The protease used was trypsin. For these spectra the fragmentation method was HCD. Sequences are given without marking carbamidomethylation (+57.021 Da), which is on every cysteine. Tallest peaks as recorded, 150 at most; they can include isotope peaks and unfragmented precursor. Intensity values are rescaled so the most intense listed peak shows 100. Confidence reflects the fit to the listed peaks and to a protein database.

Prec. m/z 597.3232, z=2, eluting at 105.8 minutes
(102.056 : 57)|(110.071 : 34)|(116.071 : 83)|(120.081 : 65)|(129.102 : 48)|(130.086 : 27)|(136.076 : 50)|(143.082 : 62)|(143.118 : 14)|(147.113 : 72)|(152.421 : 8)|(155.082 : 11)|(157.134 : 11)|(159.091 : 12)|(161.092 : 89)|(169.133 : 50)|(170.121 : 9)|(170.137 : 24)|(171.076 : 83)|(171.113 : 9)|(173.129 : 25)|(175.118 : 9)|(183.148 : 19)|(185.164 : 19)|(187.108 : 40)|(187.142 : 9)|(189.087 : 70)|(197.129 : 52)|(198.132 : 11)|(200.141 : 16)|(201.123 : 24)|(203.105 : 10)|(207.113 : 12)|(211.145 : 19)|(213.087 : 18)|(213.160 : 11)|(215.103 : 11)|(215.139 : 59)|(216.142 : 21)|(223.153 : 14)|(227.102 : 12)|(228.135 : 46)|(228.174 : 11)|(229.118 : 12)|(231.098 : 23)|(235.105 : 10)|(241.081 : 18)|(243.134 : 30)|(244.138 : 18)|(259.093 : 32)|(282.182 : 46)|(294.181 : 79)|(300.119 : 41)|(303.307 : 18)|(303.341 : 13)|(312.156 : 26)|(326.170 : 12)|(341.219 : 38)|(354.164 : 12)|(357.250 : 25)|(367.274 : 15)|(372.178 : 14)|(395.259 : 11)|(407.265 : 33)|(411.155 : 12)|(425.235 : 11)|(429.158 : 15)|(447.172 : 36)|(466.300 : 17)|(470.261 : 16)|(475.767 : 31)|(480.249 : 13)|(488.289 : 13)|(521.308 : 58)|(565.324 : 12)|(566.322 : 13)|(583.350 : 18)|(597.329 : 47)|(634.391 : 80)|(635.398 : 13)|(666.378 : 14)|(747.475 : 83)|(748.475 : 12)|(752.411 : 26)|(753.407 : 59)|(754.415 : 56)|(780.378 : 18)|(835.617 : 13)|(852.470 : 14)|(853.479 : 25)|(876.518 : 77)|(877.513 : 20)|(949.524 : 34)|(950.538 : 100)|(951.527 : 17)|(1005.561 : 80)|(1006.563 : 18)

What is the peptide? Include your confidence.
STEEILNIFK (very strong)

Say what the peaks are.
102.056,immonium E
120.081,immonium F
129.102,y1-H2O
130.086,y1-NH3
147.113,y1
161.092,a2
171.076,b2-H2O
189.087,b2
294.181,y2
300.119,b3-H2O
341.219,int(ILN)
354.164,int(EEI-H2O)
372.178,int(EEI)
407.265,y3
429.158,b4-H2O
447.172,b4
470.261,int(EILN)
488.289,int(LNIF)
521.308,y4
634.391,y5
635.398,y5 M+1
747.475,y6
748.475,y6 M+1
876.518,y7
1005.561,y8
1006.563,y8 M+1

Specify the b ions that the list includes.
b2 and b4.